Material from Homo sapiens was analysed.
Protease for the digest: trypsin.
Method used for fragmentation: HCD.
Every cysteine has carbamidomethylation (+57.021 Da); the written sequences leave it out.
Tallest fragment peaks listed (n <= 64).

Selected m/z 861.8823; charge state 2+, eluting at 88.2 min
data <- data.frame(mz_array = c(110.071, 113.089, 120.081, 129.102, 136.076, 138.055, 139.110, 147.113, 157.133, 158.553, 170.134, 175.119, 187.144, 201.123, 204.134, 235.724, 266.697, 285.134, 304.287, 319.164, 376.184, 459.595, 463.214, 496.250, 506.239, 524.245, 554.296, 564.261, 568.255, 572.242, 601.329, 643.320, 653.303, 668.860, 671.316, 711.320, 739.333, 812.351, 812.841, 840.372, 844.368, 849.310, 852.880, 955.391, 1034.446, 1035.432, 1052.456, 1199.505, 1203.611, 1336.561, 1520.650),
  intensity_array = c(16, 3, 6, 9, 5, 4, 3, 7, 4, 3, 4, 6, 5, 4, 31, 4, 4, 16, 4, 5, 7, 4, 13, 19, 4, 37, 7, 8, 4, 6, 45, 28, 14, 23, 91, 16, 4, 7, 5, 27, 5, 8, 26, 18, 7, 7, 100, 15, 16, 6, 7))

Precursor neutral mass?
Subtract 1.00728 from the m/z and multiply the result by 2: 1721.750 Da.

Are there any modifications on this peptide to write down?
Yes. Mods: deamidation on N8.

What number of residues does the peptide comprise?
16 residues long.

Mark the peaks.
1052.456 = y10, 671.316 = b6, 524.245 = b5, 204.134 = y2, 643.320 = a6, 840.372 = y8, 852.880 = parent-H2O 2+, 496.250 = a5, 955.391 = y9, 285.134 = int. HF, 711.320 = y7, 110.071 = immonium H, 1199.505 = y11, 653.303 = b6-H2O, 463.214 = y5, 129.102 = a2, 564.261 = y6, 1034.446 = y10-H2O, 376.184 = y4, 812.351 = y15 2+, 1035.432 = y10-NH3, 147.113 = y1, 120.081 = immonium F, 1336.561 = y12, 319.164 = y3, 506.239 = b5-H2O

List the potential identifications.
VGTEHFPN[Deamidated]EFTSGDGK
Estimated probability: 99%